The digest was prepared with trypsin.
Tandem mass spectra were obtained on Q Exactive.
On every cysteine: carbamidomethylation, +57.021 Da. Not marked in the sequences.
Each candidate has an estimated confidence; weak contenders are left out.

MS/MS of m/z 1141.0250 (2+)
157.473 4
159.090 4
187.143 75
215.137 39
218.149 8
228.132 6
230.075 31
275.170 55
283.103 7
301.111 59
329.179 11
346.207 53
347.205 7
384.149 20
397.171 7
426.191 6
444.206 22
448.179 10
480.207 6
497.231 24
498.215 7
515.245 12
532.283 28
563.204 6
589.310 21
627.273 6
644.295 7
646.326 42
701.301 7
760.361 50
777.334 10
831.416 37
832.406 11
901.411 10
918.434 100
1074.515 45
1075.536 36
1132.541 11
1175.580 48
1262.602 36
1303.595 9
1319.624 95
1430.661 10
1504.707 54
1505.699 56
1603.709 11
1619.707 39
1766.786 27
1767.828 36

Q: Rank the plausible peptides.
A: TLNDAFDGQGSTGVSANGGWAGAK
Certainty: 0.99
Could also be: none found

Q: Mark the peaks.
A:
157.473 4 none
159.090 4 immonium W
187.143 75 a2+
215.137 39 b2+
218.149 8 y2+
228.132 6 internal-LN
230.075 31 internal-ND
275.170 55 y3+
283.103 7 none
301.111 59 internal-NDA
329.179 11 b3+
346.207 53 y4+
347.205 7 none
384.149 20 none
397.171 7 none
426.191 6 b4-H2O+
444.206 22 b4+
448.179 10 internal-NDAF
480.207 6 none
497.231 24 b5-H2O+
498.215 7 b5-NH3+
515.245 12 b5+
532.283 28 y5+
563.204 6 none
589.310 21 y6+
627.273 6 none
644.295 7 b6-H2O+
646.326 42 y7+
701.301 7 none
760.361 50 y8+
777.334 10 b7+
831.416 37 y9+
832.406 11 none
901.411 10 y10-NH3+
918.434 100 y10+
1074.515 45 y12+
1075.536 36 none
1132.541 11 none
1175.580 48 y13+
1262.602 36 y14+
1303.595 9 none
1319.624 95 y15+
1430.661 10 y16-NH3+
1504.707 54 y17+
1505.699 56 y17+ 13C
1603.709 11 none
1619.707 39 y18+
1766.786 27 y19+
1767.828 36 none

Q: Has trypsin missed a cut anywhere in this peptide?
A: No site was missed.

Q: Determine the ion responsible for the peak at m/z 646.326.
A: It is y7+ at m/z 646.326: the last 7 residues (GGWAGAK), charge 1+.

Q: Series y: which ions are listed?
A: y2, y3, y4, y5, y6, y7, y8, y9, y10, y12, y13, y14, y15, y17, y18 and y19.